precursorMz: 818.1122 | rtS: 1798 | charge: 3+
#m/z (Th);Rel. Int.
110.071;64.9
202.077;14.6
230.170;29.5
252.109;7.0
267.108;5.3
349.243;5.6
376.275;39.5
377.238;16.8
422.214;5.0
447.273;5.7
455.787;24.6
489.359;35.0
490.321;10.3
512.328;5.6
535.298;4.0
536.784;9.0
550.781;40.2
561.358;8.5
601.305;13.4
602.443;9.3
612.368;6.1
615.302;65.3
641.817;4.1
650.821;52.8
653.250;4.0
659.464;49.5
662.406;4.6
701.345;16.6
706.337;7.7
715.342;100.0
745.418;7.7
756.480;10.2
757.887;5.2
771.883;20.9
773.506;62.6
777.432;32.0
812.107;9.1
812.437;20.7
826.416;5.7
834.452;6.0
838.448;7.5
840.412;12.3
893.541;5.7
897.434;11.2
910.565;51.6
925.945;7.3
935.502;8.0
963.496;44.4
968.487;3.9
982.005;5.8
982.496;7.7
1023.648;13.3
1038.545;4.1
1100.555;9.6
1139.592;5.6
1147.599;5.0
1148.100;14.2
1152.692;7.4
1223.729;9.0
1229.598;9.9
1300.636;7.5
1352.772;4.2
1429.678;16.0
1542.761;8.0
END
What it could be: {"[+229.1629]-FIATDGEHEAEIHNGIIK[+229.1629]": "99%"}
Precursor mass error: -0.7 ppm; Bonds covered: 17 of 17; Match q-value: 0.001; Order taken from the database: none
Annotation: 715.342 (b11++); 615.302 (b9++); 110.071 (imm(H)); 773.506 (y5+); 650.821 (b10++); 910.565 (y6+); 659.464 (y4+); 963.496 (b7+); 550.781 (b8++); 376.275 (y1+); 489.359 (y2+); 777.432 (b5+); 230.170 (intact tag); 455.787 (y6++); 771.883 (b12++); 812.437 (precursor-NH3+++); 377.238 (b1+); 1429.678 (b11+); 1023.648 (y7+); 840.412 (b13++); 897.434 (b14++); 490.321 (b2+); 756.480 (y5-NH3+); 1229.598 (b9+); 1100.555 (b8+); 602.443 (y3+); 812.107 (precursor-H2O+++); 1223.729 (y9+); 561.358 (b3+); 1542.761 (b12+); 935.502 (a7+); 982.496 (b16++); 745.418 (y11++); 706.337 (b11-H2O++); 1300.636 (b10+); 838.448 (y13++); 1152.692 (y8+); 925.945 (b15++); 252.109 (internal-HN); 612.368 (y9++); 834.452 (b6+); 982.005 (y16++); 893.541 (y6-NH3+); 447.273 (y6-NH3++); 512.328 (y7++); 349.243 (a1+); 267.108 (internal-EH); 422.214 (internal-IHNG); 662.406 (b4+); 1352.772 (y10+); 1038.545 (y17++); 641.817 (b10-H2O++)

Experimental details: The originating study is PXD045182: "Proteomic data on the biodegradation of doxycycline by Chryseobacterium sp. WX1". Taxonomy: Chryseobacterium sp. P567. Sample conditions: strain: WX1; material: cells; time: 24 h; medium: doxycycline degradation medium. Protein digestion was performed with trypsin. Recorded with HCD fragmentation (instrument: Orbitrap Exploris 480).